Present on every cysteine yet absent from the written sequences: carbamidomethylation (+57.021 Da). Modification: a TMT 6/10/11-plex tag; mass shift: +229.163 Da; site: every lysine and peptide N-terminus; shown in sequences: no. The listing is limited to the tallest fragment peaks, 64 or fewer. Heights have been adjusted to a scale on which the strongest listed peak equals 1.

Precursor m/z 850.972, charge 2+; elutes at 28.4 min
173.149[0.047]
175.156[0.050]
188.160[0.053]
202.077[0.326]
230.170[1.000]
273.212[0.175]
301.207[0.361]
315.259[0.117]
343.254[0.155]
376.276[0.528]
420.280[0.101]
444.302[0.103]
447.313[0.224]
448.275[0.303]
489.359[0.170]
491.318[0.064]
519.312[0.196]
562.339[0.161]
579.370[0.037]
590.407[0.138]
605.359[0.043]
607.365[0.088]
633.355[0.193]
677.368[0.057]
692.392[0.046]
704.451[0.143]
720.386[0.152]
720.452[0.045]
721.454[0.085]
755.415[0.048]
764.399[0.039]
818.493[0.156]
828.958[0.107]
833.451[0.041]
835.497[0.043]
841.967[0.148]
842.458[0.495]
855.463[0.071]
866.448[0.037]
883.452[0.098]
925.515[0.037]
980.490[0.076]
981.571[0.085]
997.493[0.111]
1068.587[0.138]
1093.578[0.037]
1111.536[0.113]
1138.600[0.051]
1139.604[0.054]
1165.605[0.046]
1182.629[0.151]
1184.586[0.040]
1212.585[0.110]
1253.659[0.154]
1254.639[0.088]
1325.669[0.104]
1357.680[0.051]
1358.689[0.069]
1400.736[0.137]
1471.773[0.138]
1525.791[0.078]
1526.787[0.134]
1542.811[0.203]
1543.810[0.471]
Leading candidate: AFANSYNNTLK
Posterior probability: 0.99
Lower-ranked matches: -
Modifications: only the fixed ones
Monoisotopic mass: 1699.9299 Da
Explained intensity: 62%
Cleavages seen: 10 of 10
From protein: Enoyl-CoA hydratase (EU348_20050, A0A411DSP0)
Location: 219-229
What each peak is: cleaved tag at 230.170, a1 at 273.212, b1 at 301.207, y1 at 376.276, a2 at 420.280, b2 at 448.275, y2 at 489.359, a3 at 491.318, b3 at 519.312, y3 at 590.407, a4 at 605.359, b4 at 633.355, a5 at 692.392, y4 at 704.451, b5 at 720.386, y5 at 818.493, precursor-18^2+ at 841.967, precursor-17^2+ at 842.458, b6 at 883.452, b7 at 997.493, y7 at 1068.587, b8 at 1111.536, y8-17 at 1165.605, y8 at 1182.629, a9 at 1184.586, b9 at 1212.585, y9 at 1253.659, b10 at 1325.669, y10 at 1400.736

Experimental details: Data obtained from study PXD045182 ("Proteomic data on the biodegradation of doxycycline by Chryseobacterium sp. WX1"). Origin (species): Chryseobacterium sp. P567. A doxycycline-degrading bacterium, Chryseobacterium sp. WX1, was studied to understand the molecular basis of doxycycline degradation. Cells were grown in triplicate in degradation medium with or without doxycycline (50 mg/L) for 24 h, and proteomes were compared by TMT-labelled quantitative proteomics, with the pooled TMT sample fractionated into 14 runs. Recorded for this sample: strain: WX1; material: cells; time: 24 h; medium: doxycycline degradation medium. The proteins were cleaved with trypsin. The instrument in this experiment was Orbitrap Exploris 480; ions were fragmented by HCD.